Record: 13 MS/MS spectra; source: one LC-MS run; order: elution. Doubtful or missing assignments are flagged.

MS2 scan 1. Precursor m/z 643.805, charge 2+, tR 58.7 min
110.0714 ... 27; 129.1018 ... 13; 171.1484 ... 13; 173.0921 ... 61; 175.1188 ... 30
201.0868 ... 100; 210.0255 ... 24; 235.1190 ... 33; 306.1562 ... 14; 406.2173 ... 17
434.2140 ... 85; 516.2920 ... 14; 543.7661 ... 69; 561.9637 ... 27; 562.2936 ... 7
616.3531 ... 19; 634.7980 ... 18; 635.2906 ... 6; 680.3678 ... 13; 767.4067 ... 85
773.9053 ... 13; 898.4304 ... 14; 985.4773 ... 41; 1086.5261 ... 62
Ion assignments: 173.0921 is a2 | 175.1188 is y1 | 201.0868 is b2 | 543.7661 is y9++ | 634.7980 is precursor-H2O++ | 635.2906 is precursor-NH3++ | 680.3678 is y5 | 767.4067 is y6 | 985.4773 is y8 | 1086.5261 is y9
Best match: AETSMSETFKR 0.95

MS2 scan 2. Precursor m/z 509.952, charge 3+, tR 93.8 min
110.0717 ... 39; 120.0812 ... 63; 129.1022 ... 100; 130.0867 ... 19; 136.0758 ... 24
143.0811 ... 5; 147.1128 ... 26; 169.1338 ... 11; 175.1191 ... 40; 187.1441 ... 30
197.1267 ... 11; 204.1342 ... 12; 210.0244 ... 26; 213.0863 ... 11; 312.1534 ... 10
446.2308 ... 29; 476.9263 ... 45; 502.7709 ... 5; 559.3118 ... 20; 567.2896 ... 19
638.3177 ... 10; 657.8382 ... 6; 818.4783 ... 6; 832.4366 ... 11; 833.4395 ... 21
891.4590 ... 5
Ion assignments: 110.0717 is immonium H | 169.1338 is a2 | 175.1191 is y1 | 197.1267 is b2 | 312.1534 is b3 | 446.2308 is y8++ | 476.9263 is y13+++ | 502.7709 is y9++ | 559.3118 is y10++ | 657.8382 is y12-NH3++ | 891.4590 is y8
Best match: VPDVLLSGNHAHIR 0.90

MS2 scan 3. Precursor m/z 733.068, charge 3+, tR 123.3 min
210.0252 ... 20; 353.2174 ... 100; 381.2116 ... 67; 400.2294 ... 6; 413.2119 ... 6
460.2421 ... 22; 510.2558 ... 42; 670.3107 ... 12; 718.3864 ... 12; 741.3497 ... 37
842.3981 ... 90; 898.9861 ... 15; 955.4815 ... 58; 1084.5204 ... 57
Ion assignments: none
Best match: none found

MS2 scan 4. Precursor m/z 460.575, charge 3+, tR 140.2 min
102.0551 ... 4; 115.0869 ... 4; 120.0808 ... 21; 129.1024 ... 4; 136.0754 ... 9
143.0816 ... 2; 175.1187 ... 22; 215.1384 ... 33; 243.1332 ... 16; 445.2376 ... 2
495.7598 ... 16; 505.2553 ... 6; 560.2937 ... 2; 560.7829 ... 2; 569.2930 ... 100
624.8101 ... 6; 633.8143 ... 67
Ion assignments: 102.0551 is immonium E | 120.0808 is immonium F | 175.1187 is y1 | 215.1384 is a2 | 243.1332 is b2 | 445.2376 is y7++ | 495.7598 is y8++ | 505.2553 is y4 | 560.2937 is y9-H2O++ | 560.7829 is y9-NH3++ | 569.2930 is y9++ | 624.8101 is y10-H2O++ | 633.8143 is y10++
Best match: IEFTLRDC[+57.0215]LGR 0.98

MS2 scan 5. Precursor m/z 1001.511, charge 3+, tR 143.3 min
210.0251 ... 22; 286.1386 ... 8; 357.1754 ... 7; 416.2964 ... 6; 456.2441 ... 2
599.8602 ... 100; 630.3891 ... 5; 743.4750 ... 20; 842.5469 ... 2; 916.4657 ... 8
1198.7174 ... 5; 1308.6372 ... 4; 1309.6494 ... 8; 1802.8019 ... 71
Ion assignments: none
Best match: unknown

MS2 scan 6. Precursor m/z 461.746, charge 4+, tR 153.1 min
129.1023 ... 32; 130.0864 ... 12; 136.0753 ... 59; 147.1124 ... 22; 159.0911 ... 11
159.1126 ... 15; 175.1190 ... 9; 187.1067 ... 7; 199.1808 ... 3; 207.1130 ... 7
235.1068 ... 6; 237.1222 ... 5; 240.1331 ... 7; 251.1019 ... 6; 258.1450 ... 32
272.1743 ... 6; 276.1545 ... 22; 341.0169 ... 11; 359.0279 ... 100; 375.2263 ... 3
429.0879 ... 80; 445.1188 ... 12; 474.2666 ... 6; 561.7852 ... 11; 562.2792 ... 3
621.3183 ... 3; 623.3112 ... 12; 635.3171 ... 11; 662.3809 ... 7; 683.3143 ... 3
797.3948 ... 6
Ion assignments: 129.1023 is y1-H2O | 130.0864 is y1-NH3 | 136.0753 is immonium Y | 147.1124 is y1 | 237.1222 is a2 | 258.1450 is y2-H2O | 276.1545 is y2 | 375.2263 is y3 | 561.7852 is b9++ | 635.3171 is b10++ | 683.3143 is b5
Best match: YTDRFPKVDFLSVEK 0.90

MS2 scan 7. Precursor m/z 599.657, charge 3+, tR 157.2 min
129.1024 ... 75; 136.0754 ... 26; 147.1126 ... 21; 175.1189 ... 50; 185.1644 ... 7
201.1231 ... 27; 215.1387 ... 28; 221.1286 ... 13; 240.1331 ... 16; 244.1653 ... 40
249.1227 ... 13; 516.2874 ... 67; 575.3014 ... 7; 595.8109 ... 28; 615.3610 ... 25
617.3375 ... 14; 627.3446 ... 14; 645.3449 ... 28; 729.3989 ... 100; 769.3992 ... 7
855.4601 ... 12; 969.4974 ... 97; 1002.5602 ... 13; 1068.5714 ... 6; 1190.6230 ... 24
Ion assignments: 175.1189 is y1 | 201.1231 is a2 | 516.2874 is y4 | 615.3610 is y5 | 627.3446 is b5 | 729.3989 is y6 | 855.4601 is b7 | 969.4974 is b9 | 1068.5714 is b10
Best match: DIRLEIDGGVNVNNIR 0.90

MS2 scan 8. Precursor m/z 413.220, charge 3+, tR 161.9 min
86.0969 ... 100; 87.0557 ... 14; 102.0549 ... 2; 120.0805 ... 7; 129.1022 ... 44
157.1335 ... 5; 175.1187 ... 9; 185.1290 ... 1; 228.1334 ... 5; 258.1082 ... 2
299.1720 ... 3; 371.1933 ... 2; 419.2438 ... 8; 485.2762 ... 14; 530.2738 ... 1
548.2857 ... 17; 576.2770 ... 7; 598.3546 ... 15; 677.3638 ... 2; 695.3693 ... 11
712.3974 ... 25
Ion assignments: none
Best match: unidentified

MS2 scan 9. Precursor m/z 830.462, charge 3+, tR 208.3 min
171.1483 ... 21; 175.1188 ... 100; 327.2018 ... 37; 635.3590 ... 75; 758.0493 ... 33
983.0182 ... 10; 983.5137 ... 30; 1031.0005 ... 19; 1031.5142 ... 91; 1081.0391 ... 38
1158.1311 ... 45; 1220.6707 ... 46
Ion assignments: none
Best match: unidentified

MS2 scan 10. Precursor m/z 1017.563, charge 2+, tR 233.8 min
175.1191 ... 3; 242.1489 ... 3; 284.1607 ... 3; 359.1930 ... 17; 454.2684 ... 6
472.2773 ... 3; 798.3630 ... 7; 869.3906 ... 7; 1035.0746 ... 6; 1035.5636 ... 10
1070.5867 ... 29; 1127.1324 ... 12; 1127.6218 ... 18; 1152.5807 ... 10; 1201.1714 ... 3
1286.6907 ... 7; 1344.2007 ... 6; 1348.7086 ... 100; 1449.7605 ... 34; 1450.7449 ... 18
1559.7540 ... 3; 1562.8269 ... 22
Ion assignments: 242.1489 is internal-LAG | 284.1607 is b3-H2O | 359.1930 is b4 | 454.2684 is b5-H2O | 472.2773 is b5 | 798.3630 is y8 | 869.3906 is y9 | 1152.5807 is y12 | 1348.7086 is y14 | 1449.7605 is y15 | 1562.8269 is y16
Best match: TTVGILTPVGLLAGYSADASK 0.90

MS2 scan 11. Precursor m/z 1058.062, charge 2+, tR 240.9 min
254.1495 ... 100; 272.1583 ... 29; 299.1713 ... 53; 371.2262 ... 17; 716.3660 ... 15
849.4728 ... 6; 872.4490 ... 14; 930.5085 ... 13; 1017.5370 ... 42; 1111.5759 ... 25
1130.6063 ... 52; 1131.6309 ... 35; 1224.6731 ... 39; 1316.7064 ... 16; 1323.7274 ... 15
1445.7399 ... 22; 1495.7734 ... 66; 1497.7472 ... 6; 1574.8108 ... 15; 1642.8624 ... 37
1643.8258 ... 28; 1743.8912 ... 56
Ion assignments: none
Best match: unidentified

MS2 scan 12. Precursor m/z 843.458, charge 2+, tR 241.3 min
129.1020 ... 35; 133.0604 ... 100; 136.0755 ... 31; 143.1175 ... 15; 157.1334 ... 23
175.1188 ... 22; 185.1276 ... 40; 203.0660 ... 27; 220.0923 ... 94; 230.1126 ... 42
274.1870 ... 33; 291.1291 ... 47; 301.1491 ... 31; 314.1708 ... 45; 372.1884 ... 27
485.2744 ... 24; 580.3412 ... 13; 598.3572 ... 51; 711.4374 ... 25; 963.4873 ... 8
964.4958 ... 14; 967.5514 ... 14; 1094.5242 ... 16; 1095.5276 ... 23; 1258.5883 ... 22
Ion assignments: 133.0604 is y1 | 157.1334 is internal-AL-CO | 185.1276 is internal-AL | 203.0660 is y2-NH3 | 220.0923 is y2 | 230.1126 is b2 | 291.1291 is y3 | 301.1491 is b3 | 372.1884 is b4 | 485.2744 is b5 | 580.3412 is b6-H2O | 598.3572 is b6 | 711.4374 is b7 | 967.5514 is b9
Best match: TQAALLLQQLESVASN 0.99

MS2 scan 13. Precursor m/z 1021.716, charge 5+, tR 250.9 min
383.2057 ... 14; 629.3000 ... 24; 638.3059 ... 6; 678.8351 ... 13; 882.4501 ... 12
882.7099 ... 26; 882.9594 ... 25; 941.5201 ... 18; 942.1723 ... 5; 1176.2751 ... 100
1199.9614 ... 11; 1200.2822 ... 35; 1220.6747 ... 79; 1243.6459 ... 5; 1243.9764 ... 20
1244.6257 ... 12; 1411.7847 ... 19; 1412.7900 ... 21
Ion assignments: none
Best match: not identified

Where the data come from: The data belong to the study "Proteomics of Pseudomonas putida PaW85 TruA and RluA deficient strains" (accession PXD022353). The sample was prepared from Pseudomonas putida KT2440. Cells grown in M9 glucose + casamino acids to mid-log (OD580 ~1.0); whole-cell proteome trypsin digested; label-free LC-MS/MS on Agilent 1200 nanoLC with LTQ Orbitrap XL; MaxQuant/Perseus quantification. Recorded for this sample: strain: PaW85 (KT2440 isogenic); material: whole cells; genotype: rluA deletion; medium: M9 glucose + casamino acids; time: mid-log phase. Digestion was done with trypsin. The peptides were measured on LTQ Orbitrap XL.